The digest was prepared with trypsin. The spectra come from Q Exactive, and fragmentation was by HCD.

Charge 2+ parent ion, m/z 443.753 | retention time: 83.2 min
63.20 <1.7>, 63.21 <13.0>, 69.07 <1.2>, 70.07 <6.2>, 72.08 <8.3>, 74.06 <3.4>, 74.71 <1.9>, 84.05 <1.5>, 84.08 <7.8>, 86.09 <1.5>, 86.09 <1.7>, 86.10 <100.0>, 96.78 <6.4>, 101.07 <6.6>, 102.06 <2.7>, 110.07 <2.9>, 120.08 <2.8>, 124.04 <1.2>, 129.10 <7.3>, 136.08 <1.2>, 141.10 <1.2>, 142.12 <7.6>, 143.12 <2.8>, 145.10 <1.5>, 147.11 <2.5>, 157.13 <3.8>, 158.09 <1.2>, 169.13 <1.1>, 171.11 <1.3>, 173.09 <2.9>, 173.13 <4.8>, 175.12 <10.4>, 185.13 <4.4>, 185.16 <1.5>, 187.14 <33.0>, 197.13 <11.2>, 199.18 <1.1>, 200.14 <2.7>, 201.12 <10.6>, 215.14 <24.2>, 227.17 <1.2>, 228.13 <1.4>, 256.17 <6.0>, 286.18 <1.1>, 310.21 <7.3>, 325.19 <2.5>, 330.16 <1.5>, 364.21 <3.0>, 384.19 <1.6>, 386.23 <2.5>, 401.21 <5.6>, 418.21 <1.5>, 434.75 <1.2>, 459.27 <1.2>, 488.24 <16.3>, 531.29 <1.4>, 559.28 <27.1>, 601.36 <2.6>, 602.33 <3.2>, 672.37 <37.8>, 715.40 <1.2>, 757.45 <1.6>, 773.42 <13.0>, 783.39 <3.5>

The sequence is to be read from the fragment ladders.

Precursor m/z 443.753 at 2+ works out to 885.491 Da neutral mass.

The y ladder begins at 19.018 (water plus a proton) and is read from the C-terminus:
y1 175.12: +156.10 = R
y3 401.21: +226.09 = possibly E + P (order not shown)
y4 488.24: +87.03 = S
y5 559.28: +71.04 = A
y6 672.37: +113.09 = L/I
y7 773.42: +101.05 = T
Gap between the last y ion and the whole peptide (MH+): 113.08 = L/I

What the steps support is LTLAS{226.09}R; they leave the rest open. Read L as L or I.

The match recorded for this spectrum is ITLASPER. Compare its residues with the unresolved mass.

- PE: calculated 226.095, observed 226.09
Peptide mass: 885.492 Da (calculated).

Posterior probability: 99%
Explained peaks: y1 175.12, y3 401.21, y4 488.24, y5 559.28, y6 672.37, y7 773.42, b2 215.14, y1-NH3 158.09, y3-NH3 384.19, b2-H2O 197.13, b3-H2O 310.21, a2 187.14, prec-H2O²⁺ 434.75, internal LA-CO 157.13, internal LA 185.13, internal TLA 286.18, imm. P 70.07, imm. T 74.06, imm. E-H2O 84.05, imm. L/I 86.10, imm. E 102.06